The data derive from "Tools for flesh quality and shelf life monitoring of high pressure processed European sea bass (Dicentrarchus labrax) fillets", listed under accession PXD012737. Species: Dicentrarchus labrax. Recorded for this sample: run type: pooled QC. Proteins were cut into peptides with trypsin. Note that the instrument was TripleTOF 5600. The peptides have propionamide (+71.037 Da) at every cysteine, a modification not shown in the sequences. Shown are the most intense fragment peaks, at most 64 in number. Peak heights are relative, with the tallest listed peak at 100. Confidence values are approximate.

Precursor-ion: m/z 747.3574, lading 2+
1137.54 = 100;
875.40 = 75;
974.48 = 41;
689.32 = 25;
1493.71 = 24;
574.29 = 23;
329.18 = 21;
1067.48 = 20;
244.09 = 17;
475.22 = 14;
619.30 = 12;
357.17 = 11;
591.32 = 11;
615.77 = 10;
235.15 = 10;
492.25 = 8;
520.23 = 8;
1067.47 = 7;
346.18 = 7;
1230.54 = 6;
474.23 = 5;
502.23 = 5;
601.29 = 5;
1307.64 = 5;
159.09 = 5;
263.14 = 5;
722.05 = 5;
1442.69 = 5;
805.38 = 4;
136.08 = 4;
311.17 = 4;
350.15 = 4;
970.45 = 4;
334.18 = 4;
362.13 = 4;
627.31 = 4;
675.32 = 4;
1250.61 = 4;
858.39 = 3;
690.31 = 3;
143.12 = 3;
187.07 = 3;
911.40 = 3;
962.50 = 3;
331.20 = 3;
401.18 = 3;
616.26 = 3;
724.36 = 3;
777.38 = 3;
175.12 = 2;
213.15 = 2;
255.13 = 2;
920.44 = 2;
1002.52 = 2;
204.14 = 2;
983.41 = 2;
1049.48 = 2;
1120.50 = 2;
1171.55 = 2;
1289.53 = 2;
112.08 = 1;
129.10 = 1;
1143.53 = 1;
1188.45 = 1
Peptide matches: {"GEGIYVWDVEGNR": 0.99}
Mods: none | Calculated mass: 1492.6947 Da | Explained intensity: 68% | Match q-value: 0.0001 | From protein: Ornithine aminotransferase (oat, A0A8C4DZL8) | Species: Dicentrarchus labrax | Order not fixed by the main ion series: G1-E2, G11-R13
Peaks accounted for:
1137.54 = 100 = y9;
875.40 = 75 = y7;
974.48 = 41 = y8;
689.32 = 25 = y6;
1493.71 = 24 = ?;
574.29 = 23 = y5;
329.18 = 21 = a4;
1067.48 = 20 = ?;
244.09 = 17 = b3;
475.22 = 14 = y4;
619.30 = 12 = b6;
357.17 = 11 = b4;
591.32 = 11 = ?;
615.77 = 10 = ?;
235.15 = 10 = ?;
492.25 = 8 = ?;
520.23 = 8 = b5;
1067.47 = 7 = ?;
346.18 = 7 = y3;
1230.54 = 6 = ?;
474.23 = 5 = ?;
502.23 = 5 = b5-H2O;
601.29 = 5 = b6-H2O;
1307.64 = 5 = y11;
159.09 = 5 = immonium W;
263.14 = 5 = ?;
722.05 = 5 = ?;
1442.69 = 5 = ?;
805.38 = 4 = b7;
136.08 = 4 = immonium Y;
311.17 = 4 = ?;
350.15 = 4 = ?;
970.45 = 4 = ?;
334.18 = 4 = ?;
362.13 = 4 = ?;
627.31 = 4 = ?;
675.32 = 4 = ?;
1250.61 = 4 = y10;
858.39 = 3 = ?;
690.31 = 3 = ?;
143.12 = 3 = ?;
187.07 = 3 = b2;
911.40 = 3 = ?;
962.50 = 3 = ?;
331.20 = 3 = ?;
401.18 = 3 = int VWD;
616.26 = 3 = ?;
724.36 = 3 = ?;
777.38 = 3 = a7;
175.12 = 2 = ?;
213.15 = 2 = ?;
255.13 = 2 = ?;
920.44 = 2 = ?;
1002.52 = 2 = ?;
204.14 = 2 = ?;
983.41 = 2 = ?;
1049.48 = 2 = ?;
1120.50 = 2 = y9-NH3;
1171.55 = 2 = ?;
1289.53 = 2 = ?;
112.08 = 1 = ?;
129.10 = 1 = ?;
1143.53 = 1 = ?;
1188.45 = 1 = ?